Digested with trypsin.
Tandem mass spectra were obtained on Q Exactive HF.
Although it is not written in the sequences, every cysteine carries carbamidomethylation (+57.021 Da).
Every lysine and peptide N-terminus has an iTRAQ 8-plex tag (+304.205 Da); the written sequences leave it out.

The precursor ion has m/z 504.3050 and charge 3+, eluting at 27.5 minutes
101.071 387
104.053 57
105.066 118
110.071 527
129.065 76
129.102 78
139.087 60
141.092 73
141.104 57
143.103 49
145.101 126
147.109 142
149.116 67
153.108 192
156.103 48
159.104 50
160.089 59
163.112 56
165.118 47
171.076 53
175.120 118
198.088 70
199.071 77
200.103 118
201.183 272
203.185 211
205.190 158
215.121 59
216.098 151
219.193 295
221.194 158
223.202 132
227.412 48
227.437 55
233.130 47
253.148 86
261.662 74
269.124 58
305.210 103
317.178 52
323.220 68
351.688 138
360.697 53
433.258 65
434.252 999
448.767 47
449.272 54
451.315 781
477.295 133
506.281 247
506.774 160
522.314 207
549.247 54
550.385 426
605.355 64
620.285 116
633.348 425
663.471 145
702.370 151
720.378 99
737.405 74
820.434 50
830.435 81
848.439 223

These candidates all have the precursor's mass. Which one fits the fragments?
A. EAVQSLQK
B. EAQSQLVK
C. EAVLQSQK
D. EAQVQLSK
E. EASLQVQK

B; EAQSQLVK. Matches (b and y ions) = 2 for A, 7 for B, 2 for C, 3 for D and 2 for E.

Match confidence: confident, 99%
Interpreted peaks:
ion	m/z
imm. Q	101.071
tag ion	305.210
b1+	434.252
y1+	451.315
a2+	477.295
y2+	550.385
a3+	605.355
b3+	633.348
y3+	663.471
b4-H2O+	702.370
b4+	720.378
b5-H2O+	830.435
b5+	848.439